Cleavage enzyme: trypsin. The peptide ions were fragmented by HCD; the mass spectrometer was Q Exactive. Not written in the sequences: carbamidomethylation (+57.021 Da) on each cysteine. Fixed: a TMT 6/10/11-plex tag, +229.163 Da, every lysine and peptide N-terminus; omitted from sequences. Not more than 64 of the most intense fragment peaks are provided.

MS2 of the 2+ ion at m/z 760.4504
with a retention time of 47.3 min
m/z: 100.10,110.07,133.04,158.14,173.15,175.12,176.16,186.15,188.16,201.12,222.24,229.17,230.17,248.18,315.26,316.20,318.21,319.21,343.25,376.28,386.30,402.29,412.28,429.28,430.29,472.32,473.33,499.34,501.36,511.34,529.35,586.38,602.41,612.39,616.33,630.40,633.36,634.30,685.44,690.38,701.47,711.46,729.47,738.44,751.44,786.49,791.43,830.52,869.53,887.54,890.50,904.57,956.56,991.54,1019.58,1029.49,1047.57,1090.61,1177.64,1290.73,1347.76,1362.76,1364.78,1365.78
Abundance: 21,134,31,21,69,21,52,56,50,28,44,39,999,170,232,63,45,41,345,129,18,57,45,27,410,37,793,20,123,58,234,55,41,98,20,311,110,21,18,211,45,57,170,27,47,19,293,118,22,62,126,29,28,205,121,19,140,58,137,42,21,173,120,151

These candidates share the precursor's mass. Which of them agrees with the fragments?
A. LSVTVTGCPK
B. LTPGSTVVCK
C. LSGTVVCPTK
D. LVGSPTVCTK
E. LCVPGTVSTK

Option A. Totals of matched b and y ions: 17 for A, 3 for B, 6 for C, 5 for D and 4 for E.

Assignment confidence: 99%
Assigned peaks: 230.17 is whole tag, 473.33 is y2, 430.29 is b2, 343.25 is b1, 630.40 is b4, 791.43 is y5, 529.35 is b3, 315.26 is a1, 690.38 is y4, 991.54 is y7, 729.47 is b5, 1047.57 is b8, 1177.64 is y9, 376.28 is y1, 890.50 is y6, 501.36 is a3, 1019.58 is a8, 830.52 is b6, 633.36 is y3, 612.39 is b4-H2O, 887.54 is b7, 1090.61 is y8, 511.34 is b3-H2O, 711.46 is b5-H2O, 402.29 is a2, 751.44 is precursor-H2O^2+, 412.28 is b2-H2O, 701.47 is a5, 602.41 is a4, 133.04 is imm. C(cam), 201.12 is VT internal, 869.53 is b7-H2O, 616.33 is y3-NH3